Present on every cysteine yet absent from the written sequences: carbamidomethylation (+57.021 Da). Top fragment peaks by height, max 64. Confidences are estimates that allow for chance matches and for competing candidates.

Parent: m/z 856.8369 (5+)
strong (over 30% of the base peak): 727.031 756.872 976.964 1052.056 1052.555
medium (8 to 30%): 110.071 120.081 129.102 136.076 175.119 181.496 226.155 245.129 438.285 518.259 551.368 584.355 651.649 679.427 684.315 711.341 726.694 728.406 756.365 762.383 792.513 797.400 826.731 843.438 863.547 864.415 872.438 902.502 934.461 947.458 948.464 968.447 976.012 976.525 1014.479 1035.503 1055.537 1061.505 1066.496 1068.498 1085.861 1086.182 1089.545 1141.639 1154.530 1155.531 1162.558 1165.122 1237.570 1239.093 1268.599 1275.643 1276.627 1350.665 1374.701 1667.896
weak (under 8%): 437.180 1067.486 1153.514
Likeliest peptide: RIPALQLAYDVQANLHPSDPKPESFAALSDTHLYSAGMR 0.90
Elemental formula: C190H295N53O58S; Theoretical neutral mass: 4279.1484 Da; Precursor error: -0.1 ppm; Share of listed intensity explained: 57%; Bond coverage: 17 of 38; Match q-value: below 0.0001; Measured neutral mass: 4279.148 Da
Fragment annotation: 110.071 H immonium, 120.081 F immonium, 136.076 Y immonium, 175.119 y1+, 226.155 int. PK, 437.180 int. HPSD, 438.285 b4+, 518.259 y9++, 551.368 b5+, 651.649 y18+++, 679.427 b6+, 684.315 y6+, 711.341 y13++, 726.694 y20+++, 727.031 y20+++ isotope, 792.513 b7+, 797.400 y7+, 863.547 b8+, 902.502 b16++, 934.461 y8+, 968.447 y18-NH3++, 976.964 y18++, 1035.503 y9+, 1052.056 b19++, 1052.555 b19++ isotope, 1089.545 y20++, 1141.639 b10+, 1237.570 y11+, 1239.093 y23++, 1350.665 y12+

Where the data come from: The specimen is from Toxoplasma gondii ME49. Experimental condition: strain: ME49; extract: in-gel tryptic digest. Proteolytic enzyme: trypsin. Spectra were acquired on Orbitrap Eclipse.